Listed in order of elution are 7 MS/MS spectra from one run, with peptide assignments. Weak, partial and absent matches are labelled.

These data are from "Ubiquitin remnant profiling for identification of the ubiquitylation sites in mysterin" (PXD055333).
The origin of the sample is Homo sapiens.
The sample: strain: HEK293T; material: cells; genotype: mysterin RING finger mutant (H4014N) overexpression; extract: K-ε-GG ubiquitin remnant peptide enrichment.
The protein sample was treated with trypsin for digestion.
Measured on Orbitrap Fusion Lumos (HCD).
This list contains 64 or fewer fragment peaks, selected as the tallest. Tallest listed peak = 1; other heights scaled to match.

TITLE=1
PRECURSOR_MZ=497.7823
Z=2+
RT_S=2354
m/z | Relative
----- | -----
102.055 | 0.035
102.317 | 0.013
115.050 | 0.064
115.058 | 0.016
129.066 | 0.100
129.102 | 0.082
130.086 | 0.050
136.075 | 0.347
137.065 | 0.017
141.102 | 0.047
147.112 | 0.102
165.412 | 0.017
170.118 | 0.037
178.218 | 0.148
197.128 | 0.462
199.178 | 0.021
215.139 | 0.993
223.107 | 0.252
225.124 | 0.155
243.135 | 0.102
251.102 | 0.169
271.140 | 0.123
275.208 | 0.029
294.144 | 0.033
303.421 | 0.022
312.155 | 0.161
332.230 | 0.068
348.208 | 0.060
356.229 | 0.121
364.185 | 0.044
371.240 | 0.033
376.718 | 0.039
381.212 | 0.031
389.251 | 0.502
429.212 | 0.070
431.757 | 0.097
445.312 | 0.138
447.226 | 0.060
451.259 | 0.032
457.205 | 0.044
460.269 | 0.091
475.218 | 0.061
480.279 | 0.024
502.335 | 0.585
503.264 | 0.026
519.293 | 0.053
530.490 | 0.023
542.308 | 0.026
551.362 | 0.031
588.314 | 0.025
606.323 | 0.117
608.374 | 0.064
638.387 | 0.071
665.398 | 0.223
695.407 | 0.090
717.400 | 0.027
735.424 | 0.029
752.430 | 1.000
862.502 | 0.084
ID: EISYLK(gg)K [fairly high]
Modified residues: a diglycine remnant of ubiquitin on K6
Formula: C45H75N11O14
Calculated monoisotopic mass: 993.5495 Da
Matched intensity: 69%
Protein's organism: Homo sapiens
Observed mass: 993.550 Da
Fragment ions:
102.055	a1
129.102	y1-H2O
130.086	y1-NH3
136.075	immonium Y
147.112	y1
215.139	a2
223.107	internal-SY-CO
225.124	b2-H2O
243.135	b2
251.102	internal-SY
312.155	b3-H2O
356.229	internal-LK(gg)
364.185	internal-ISY
371.240	y2-H2O
376.718	y5^2
389.251	y2
475.218	b4-H2O
502.335	y3
519.293	internal-YLK(gg)
606.323	internal-SYLK(gg)
665.398	y4
752.430	y5

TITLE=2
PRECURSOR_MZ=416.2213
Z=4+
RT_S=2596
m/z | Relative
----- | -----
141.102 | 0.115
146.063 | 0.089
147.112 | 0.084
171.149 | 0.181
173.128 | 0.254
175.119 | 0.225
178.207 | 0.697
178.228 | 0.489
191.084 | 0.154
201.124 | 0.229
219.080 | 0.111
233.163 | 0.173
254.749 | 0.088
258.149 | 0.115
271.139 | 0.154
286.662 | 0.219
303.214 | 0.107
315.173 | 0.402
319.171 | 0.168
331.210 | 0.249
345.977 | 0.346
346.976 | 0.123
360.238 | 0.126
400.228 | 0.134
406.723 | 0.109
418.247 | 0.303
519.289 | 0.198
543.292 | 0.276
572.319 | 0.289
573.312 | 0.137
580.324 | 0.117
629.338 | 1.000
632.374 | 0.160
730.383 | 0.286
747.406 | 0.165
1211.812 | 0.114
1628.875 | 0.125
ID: no confident match
Observed mass: 1660.856 Da

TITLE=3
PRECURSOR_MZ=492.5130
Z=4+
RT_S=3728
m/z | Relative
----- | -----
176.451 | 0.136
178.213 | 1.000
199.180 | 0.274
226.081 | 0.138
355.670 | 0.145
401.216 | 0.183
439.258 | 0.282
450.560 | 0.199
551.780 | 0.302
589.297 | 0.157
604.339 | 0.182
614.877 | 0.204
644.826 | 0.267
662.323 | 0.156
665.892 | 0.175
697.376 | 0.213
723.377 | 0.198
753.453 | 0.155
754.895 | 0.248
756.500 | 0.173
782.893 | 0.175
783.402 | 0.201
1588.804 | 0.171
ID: unknown
Observed mass: 1966.023 Da

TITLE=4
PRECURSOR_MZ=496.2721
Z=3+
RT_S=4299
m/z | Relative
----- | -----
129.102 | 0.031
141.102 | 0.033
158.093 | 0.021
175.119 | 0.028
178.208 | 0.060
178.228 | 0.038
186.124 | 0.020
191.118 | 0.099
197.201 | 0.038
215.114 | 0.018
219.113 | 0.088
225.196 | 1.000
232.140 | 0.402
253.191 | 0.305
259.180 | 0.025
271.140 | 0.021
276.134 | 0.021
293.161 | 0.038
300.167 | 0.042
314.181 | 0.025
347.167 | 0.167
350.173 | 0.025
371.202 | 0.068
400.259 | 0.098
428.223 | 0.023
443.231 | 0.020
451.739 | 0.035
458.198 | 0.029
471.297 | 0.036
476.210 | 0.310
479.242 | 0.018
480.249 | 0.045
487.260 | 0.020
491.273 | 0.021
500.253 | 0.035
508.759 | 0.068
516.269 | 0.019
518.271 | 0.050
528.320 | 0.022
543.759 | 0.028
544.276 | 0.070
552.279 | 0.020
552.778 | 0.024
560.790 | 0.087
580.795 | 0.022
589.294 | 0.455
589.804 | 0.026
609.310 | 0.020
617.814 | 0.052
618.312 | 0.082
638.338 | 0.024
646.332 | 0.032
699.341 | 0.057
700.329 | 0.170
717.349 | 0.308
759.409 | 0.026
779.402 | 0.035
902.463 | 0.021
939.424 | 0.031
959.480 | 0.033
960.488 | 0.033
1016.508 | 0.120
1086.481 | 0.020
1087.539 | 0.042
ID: not identified
Observed mass: 1485.794 Da

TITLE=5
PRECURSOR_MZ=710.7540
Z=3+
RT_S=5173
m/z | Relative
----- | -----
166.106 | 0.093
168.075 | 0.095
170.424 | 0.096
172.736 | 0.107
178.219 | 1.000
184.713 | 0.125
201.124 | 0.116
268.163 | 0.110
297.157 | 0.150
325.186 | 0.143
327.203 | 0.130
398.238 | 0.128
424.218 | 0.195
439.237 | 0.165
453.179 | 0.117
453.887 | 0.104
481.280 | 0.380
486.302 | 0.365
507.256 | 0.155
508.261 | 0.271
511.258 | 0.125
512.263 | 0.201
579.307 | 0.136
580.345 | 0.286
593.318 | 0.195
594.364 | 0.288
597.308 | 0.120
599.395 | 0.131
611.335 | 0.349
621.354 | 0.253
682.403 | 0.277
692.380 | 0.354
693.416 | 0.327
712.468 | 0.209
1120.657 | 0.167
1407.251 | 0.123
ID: no peptide assigned
Observed mass: 2129.240 Da

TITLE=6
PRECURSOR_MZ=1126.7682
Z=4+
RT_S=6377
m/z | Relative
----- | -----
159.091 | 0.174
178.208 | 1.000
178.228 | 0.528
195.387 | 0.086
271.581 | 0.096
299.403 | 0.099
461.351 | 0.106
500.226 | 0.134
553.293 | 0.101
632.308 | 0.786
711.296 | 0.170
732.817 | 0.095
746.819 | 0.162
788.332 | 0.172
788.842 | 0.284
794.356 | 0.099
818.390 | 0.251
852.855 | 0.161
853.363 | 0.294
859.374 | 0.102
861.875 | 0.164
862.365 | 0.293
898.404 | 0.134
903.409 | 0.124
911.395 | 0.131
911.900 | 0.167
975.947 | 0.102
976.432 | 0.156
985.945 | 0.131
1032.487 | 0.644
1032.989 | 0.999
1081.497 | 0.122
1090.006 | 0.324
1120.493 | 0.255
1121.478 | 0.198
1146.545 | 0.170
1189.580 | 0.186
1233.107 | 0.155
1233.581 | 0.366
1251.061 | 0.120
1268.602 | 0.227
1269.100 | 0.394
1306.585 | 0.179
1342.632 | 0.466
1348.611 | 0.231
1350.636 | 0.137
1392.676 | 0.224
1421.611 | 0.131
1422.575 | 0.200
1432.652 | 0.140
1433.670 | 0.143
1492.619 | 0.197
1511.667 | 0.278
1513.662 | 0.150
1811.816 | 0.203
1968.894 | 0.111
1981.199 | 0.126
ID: not identified
Observed mass: 4503.044 Da

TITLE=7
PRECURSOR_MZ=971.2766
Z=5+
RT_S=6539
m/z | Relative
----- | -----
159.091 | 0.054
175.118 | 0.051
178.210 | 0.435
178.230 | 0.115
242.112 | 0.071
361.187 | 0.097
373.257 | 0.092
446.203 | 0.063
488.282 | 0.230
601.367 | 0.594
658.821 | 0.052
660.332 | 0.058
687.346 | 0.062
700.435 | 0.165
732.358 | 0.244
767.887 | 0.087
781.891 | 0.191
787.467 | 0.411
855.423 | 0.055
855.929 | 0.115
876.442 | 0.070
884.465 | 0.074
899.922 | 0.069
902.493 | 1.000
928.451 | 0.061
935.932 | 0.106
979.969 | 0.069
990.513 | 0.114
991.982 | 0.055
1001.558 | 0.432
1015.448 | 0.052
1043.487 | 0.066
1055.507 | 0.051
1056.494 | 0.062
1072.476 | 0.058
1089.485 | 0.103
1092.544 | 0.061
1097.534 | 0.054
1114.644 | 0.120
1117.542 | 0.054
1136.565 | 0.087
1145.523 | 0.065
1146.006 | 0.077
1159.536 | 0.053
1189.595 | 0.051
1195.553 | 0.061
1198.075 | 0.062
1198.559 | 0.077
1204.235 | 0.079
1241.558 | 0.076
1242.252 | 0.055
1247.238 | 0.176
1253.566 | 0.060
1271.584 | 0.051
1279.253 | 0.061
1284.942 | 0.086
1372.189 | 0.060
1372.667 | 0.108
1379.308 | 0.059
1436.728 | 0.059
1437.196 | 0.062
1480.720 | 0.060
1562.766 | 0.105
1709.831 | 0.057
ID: no reliable match
Observed mass: 4851.347 Da